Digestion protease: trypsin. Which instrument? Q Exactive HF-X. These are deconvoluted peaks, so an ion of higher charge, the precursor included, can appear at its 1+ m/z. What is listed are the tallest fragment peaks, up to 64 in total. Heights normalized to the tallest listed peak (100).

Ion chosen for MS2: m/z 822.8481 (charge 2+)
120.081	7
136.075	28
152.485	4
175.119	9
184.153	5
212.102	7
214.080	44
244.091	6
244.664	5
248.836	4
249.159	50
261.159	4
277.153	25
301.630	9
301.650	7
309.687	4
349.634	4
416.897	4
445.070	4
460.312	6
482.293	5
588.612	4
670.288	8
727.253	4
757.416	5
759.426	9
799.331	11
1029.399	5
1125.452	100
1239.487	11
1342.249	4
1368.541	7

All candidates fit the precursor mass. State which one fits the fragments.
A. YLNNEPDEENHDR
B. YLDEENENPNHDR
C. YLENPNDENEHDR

C. b and y ion matches: 5 for A, 3 for B and 7 for C.

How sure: 0.99
Peak identities: y9 1125.452 | a2 249.159 | Imm-Y 136.075 | b2 277.153 | y6 799.331 | y10 1239.487 | y1 175.119 | y5 670.288 | int NP 212.102 | y11 1368.541 | int EN 244.091